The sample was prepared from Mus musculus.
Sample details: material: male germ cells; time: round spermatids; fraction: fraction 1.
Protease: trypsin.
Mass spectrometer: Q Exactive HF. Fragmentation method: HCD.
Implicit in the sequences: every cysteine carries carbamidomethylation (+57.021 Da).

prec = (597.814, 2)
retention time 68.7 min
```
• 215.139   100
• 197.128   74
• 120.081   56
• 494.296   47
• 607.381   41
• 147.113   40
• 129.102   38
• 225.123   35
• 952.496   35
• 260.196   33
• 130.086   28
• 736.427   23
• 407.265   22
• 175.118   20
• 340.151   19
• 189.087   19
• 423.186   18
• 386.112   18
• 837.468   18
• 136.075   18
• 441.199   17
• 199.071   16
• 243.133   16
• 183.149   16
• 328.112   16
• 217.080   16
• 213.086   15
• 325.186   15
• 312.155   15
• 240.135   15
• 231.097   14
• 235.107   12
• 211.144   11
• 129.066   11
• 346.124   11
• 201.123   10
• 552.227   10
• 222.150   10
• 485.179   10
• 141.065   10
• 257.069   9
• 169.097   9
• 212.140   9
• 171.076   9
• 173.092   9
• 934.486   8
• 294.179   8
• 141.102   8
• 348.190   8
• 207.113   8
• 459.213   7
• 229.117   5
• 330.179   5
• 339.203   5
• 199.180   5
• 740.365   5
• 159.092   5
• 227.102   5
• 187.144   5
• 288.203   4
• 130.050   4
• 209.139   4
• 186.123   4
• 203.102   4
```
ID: ELDTEISFLK (confidence 0.99)
Modifications: none | Chemical formula: C54H87N11O19 | Calculated mass: 1193.6180 Da | Intensity explained: 66% | Bond coverage: 8 of 9 | Species: Mus musculus | Measured neutral mass: 1193.613 Da
Peak annotations: imm F (120.08); y1-H2O+ (129.10); y1-NH3+ (130.09); y1+ (147.11); internal-DT-CO (189.09); internal-DT-H2O (199.07); internal-IS (201.12); internal-TE-CO (203.10); internal-SF-CO (207.11); internal-TE-H2O (213.09); a2+ (215.14); internal-DT (217.08); b2-H2O+ (225.12); internal-LD (229.12); internal-TE (231.10); internal-SF (235.11); b2+ (243.13); y2+ (260.20); internal-DTE-H2O (328.11); internal-ISF-H2O (330.18); b3-H2O+ (340.15); internal-DTE (346.12); internal-ISF (348.19); y3+ (407.27); b4-H2O+ (441.20); y4+ (494.30); y5+ (607.38); y6+ (736.43); y7+ (837.47); y8-H2O+ (934.49); y8+ (952.50)